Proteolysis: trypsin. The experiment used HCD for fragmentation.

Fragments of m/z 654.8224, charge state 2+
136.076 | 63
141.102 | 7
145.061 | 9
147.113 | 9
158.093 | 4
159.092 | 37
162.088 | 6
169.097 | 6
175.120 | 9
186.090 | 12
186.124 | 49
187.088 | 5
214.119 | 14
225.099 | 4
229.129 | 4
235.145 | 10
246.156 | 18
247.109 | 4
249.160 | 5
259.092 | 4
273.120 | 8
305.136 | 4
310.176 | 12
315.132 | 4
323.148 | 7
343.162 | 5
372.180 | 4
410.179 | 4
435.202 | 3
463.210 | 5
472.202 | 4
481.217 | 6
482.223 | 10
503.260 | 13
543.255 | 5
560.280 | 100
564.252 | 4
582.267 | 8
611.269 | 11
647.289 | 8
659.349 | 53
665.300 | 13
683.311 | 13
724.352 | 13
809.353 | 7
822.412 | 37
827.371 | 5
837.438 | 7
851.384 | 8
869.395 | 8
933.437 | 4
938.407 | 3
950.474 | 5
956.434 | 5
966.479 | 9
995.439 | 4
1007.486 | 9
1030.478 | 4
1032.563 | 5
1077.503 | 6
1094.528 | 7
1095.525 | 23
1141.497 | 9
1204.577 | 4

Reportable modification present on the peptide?
Modifications to report: none.

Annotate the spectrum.
immonium Y (136.08) | y1 (147.11) | a2 (186.12) | b2 (214.12) | y2 (310.18) | b3 (343.16) | internal-EEI (372.18) | b4 (472.20) | y4 (482.22) | y5 (611.27) | y6 (724.35) | y7 (837.44) | y8 (966.48) | y9-H2O (1077.50) | y9 (1095.53)

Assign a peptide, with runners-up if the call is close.
* NVEEIIEGDYK, almost certain
Looks chimeric with: NAHSATTWSGQYVGGAEAR/3 at m/z 654.98, with y1 (175.12) | y2 (246.16) | b3 (323.15) | b4 (410.18) | b5 (481.22) | y5 (503.26) | y6 (560.28) | b6 (582.27) | y7 (659.35) | b7 (683.31) | y8 (822.41) | b8 (869.40) | y9 (950.47) | y10 (1007.49) | y11 (1094.53) | b11 (1141.50)